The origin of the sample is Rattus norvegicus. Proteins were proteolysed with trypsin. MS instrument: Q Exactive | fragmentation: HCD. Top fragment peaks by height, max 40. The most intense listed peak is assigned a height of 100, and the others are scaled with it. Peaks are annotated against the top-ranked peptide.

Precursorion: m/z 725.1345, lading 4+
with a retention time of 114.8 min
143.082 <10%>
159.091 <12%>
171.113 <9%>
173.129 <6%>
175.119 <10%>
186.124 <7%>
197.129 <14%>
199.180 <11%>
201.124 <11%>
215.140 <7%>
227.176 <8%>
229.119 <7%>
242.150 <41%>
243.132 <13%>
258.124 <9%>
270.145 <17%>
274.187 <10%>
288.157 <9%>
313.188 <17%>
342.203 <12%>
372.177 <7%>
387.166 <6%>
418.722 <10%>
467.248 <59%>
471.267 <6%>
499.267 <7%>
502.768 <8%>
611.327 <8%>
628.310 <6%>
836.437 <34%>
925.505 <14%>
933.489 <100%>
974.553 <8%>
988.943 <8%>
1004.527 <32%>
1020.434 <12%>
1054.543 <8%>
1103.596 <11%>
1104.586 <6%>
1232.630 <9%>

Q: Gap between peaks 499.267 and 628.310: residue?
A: The match is glutamate (E): gap 129.043, residue mass 129.043.

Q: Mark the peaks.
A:
175.119,y(1) +R
274.187,y(2) +V
611.327,y(5) +AHE
836.437,y(7) +PQ
418.722,y(7)++
933.489,y(8) +P
467.248,y(8)++
1004.527,y(9) +A
502.768,y(9)++
1103.596,y(10) +V
1232.630,y(11) +E
143.082,b(2) +AA
242.150,b(3) +V
313.188,b(4) +A
499.267,b(5) +W
628.310,b(6) +E
171.113,internal AV
173.129,internal LS-CO
186.124,internal GK
201.124,internal LS
215.140,internal IE-CO
229.119,internal EV
243.132,internal IE
258.124,internal AW
342.203,internal IEV
372.177,internal IEE
387.166,internal AWE
159.091,imm(W)

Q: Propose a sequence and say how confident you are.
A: AAVAWEAGKPLSIEEIEVAPPQAHEVR
Probability: 0.99

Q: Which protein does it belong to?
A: Alcohol dehydrogenase class-3 (Adh5, P12711), residues 10 to 36 (other genes whose proteins hold it: 1).